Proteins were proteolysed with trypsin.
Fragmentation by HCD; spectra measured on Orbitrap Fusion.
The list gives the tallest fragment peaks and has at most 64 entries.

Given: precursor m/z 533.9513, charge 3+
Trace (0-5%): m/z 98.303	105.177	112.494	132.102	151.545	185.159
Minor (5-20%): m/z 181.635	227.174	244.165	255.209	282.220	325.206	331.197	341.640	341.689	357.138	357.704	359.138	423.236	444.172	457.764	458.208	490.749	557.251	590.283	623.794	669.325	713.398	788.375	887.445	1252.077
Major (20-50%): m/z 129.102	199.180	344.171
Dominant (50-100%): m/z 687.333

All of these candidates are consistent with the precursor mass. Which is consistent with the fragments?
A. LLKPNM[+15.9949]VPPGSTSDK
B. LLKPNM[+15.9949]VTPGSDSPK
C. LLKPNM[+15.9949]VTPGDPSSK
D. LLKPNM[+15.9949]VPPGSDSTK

Best fit: B
The number of matched b and y ions is 5 for A, 9 for B, 7 for C and 5 for D.

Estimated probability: 0.98
Identified fragments: 129.102 y1-H2O | 199.180 a2 | 227.174 b2 | 244.165 y2 | 331.197 y3 | 344.171 y7²⁺ | 357.138 internal PGSD | 359.138 internal PNM[+15.9949] | 444.172 internal PGSDS | 458.208 internal PNM[+15.9949]V | 590.283 y6 | 669.325 y7-H2O | 687.333 y7 | 713.398 b6 | 788.375 y8 | 887.445 y9